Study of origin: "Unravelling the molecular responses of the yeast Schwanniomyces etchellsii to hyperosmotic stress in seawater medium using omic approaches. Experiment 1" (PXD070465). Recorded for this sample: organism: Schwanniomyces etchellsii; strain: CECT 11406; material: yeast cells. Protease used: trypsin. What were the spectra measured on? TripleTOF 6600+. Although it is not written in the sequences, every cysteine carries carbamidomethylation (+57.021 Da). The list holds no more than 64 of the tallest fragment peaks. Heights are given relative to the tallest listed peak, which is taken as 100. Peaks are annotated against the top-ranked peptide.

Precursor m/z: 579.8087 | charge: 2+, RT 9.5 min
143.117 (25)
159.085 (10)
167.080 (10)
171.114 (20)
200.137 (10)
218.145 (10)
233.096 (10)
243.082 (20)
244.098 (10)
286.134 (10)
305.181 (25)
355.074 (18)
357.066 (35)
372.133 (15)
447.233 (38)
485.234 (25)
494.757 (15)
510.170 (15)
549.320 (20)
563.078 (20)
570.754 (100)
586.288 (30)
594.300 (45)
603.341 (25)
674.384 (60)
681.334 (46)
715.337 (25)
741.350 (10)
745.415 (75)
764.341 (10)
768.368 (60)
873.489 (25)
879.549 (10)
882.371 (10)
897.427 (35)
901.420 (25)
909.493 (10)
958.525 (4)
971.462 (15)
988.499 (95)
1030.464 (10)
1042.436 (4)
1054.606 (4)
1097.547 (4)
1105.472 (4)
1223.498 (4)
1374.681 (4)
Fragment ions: a2+ (143.117), b2+ (171.114), y3+ (305.181), b5+ (485.234), y10++ (494.757), y6+ (603.341), y7+ (674.384), b8+ (741.350), y8+ (745.415), y9+ (873.489), y10-NH3+ (971.462), y10+ (988.499)
ID: AVDQAAANITGK
Match confidence: 99%
Modified residues: none; Elemental formula: C48H83N15O18; Error: -1.0 ppm; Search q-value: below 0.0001; Precursor neutral mass: 1157.603 Da; Stretches of unproven order: A1-V2, A7-N8, T10-K12